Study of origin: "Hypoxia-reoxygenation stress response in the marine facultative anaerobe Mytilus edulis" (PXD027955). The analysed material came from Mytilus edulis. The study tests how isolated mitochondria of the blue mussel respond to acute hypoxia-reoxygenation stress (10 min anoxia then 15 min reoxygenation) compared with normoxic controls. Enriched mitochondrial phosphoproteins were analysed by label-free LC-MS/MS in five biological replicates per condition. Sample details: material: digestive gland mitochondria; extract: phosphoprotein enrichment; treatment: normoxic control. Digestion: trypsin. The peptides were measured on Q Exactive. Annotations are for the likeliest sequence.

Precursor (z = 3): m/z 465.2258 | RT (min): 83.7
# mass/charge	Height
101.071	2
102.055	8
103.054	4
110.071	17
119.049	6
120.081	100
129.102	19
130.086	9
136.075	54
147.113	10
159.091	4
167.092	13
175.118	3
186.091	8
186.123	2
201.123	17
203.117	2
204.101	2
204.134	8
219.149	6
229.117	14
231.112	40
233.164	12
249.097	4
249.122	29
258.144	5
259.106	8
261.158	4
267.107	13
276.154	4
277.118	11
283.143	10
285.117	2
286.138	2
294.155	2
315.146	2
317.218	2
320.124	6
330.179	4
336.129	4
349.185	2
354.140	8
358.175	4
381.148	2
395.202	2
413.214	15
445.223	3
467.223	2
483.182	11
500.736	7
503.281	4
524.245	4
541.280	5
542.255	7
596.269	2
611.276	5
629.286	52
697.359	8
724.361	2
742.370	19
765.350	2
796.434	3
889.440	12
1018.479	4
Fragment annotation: {"y1 +K": 147.113, "y2 +E": 276.154, "y3 +H": 413.214, "y4 +E": 542.255, "y5 +S": 629.286, "y5^2": 315.146, "y6 +I": 742.370, "y7 +F": 889.440, "y7^2": 445.223, "y8 +E": 1018.479, "b2 +EF": 277.118, "y1-18": 129.102, "y1-17": 130.086, "y2-18": 258.144, "y3-18": 395.202, "y4-18": 524.245, "y5-18": 611.276, "y6-18": 724.361, "y8-18^2": 500.736, "b2-18": 259.106, "b3-18": 358.175, "a1": 102.055, "a2": 249.122, "internal IS": 201.123, "internal VE": 229.117, "internal FI-28": 233.164, "internal EH-18": 249.097, "internal FI": 261.158, "internal EH": 267.107, "internal SEH-18": 336.129, "internal SEH": 354.140, "internal ISEH": 467.223, "internal SEHE": 483.182, "imm(H)": 110.071, "imm(F)": 120.081}
Match: EFVEFISEHEK
Match confidence: almost certain, 99%
Close rivals: -
Modifications: none
Molecular formula: C64H92N14O21
Monoisotopic mass: 1392.6561 Da
Bonds covered: 9 of 10
Residues the ladder does not order: E1-F2